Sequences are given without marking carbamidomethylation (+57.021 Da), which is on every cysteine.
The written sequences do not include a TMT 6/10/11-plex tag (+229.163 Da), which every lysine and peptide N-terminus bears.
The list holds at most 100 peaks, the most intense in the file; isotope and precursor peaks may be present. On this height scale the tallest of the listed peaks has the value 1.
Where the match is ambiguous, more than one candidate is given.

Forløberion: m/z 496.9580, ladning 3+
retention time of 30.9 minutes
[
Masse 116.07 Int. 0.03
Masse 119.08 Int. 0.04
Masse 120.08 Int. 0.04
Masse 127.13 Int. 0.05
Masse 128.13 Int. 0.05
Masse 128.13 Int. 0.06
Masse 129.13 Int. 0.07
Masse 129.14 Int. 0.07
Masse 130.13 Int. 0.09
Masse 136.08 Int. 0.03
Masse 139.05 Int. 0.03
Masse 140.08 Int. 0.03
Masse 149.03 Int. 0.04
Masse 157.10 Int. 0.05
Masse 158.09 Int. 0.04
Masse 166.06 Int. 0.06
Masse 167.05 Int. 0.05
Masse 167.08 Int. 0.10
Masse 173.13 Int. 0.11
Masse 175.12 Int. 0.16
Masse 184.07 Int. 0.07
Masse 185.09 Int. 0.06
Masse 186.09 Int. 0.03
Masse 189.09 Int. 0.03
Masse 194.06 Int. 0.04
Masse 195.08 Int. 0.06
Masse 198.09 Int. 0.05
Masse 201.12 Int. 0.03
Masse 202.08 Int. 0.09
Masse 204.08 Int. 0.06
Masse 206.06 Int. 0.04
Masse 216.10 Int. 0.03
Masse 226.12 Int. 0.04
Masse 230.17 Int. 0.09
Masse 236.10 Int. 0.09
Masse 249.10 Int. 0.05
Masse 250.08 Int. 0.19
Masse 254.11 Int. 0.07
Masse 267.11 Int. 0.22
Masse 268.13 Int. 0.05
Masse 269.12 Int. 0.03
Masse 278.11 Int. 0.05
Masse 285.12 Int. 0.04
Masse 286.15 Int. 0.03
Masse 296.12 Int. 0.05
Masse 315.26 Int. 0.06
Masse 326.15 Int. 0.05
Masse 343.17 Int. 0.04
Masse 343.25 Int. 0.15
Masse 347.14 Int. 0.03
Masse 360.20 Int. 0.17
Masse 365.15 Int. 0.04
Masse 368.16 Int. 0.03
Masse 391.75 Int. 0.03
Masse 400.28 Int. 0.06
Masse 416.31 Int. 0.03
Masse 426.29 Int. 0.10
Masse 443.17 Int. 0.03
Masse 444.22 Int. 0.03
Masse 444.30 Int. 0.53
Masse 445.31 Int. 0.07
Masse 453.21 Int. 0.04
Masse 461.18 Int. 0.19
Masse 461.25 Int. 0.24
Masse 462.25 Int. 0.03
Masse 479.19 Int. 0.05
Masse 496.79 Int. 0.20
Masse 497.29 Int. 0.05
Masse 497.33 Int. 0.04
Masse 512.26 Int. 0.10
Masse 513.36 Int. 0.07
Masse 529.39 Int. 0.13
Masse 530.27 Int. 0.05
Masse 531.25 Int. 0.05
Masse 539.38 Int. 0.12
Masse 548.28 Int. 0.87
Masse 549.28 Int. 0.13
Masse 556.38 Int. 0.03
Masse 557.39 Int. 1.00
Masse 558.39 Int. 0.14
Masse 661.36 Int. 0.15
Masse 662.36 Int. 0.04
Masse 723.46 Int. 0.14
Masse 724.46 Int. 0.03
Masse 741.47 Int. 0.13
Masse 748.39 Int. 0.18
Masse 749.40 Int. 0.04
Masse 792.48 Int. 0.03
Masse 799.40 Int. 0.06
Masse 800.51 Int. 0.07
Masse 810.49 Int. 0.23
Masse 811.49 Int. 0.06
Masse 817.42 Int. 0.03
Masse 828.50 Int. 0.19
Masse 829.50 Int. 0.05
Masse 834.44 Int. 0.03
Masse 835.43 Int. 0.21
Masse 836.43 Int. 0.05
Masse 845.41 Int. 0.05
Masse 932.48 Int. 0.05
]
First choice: ITLPSSISTGQR
Est. probability: 0.99
Modifications: only the fixed ones
Monoisotopic mass: 1487.8510 Da
Error: +0.8 ppm
Neutral mass: 1487.852 Da
Order not shown by the fragments: G10-Q11
Explained peaks: b3 = 557.39; y5 = 548.28; b2 = 444.30; y4 = 461.25; b6-H2O = 810.49; y8 = 835.43; b6 = 828.50; y7 = 748.39; y3 = 360.20; y1 = 175.12; b1 = 343.25; y6 = 661.36; b3 iso1 = 558.39; b5-H2O = 723.46; y5 iso1 = 549.28; b5 = 741.47; a3 = 529.39; b3-H2O = 539.38; int SI-CO = 173.13; int PS-H2O = 167.08; b2-H2O = 426.29; tag reporter = 130.13; whole tag = 230.17; tag reporter = 129.14; tag reporter = 129.13; a6 = 800.51; b2 iso1 = 445.31; int PS = 185.09; a1 = 315.26; b6-H2O iso1 = 811.49; tag reporter = 128.13; tag reporter = 128.13; y8 iso1 = 836.43; y5-NH3 = 531.25; tag reporter = 127.13; int PS-CO = 157.10; y5-H2O = 530.27; b6 iso1 = 829.50; y9 = 932.48; y3-NH3 = 343.17; y1-NH3 = 158.09; y7 iso1 = 749.40; y6 iso1 = 662.36; int GQ = 186.09; y8-H2O = 817.42; int ST = 189.09; y4-NH3 = 444.22; int SI = 201.12; y2-NH3 = 286.15; b5-H2O iso1 = 724.46; a2 = 416.31; y4 iso1 = 462.25

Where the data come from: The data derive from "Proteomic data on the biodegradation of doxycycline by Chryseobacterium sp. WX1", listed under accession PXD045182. The sample was obtained from Chryseobacterium sp. P567. Conditions of this sample: strain: WX1; material: cells; time: 24 h; medium: doxycycline degradation medium. Enzymatic digestion was performed using trypsin. Instrument: Orbitrap Exploris 480; fragmentation: HCD.